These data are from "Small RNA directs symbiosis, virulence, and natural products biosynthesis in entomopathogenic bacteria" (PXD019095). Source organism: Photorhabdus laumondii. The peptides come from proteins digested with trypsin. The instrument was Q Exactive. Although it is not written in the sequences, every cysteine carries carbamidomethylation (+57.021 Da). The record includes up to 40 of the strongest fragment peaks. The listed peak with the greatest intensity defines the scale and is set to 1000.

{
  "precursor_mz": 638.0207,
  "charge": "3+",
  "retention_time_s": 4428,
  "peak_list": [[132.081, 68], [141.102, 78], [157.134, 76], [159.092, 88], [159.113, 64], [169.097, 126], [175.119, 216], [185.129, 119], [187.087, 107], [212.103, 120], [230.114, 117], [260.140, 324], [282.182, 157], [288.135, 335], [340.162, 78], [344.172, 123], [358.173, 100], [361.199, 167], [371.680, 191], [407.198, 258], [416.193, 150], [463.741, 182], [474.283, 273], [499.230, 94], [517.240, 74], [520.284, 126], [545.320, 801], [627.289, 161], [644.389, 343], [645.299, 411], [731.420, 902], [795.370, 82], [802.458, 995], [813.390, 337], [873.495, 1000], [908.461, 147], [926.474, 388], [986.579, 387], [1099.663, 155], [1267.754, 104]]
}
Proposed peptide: TWQTQPALLAASVAIWR (0.99)
Modifications: none
Formula: C89H138N24O23
Calculated mass: 1911.0367 Da
Residues the ladder does not order: T1-W2, P6-A7
Annotated peaks: 141.102 internal-PA-CO; 157.134 internal-AL-CO; 159.092 imm W; 169.097 internal-PA; 175.119 y1; 185.129 internal-AL; 212.103 internal-QT-H2O; 230.114 internal-QT; 260.140 a2; 282.182 internal-PAL; 288.135 b2; 340.162 internal-QTQ-H2O; 344.172 y2-NH3; 358.173 internal-QTQ; 361.199 y2; 416.193 b3; 474.283 y3; 499.230 b4-H2O; 517.240 b4; 545.320 y4; 627.289 b5-H2O; 644.389 y5; 645.299 b5; 731.420 y6; 802.458 y7; 813.390 b7; 873.495 y8; 908.461 b8-H2O; 926.474 b8; 986.579 y9; 1099.663 y10; 1267.754 y12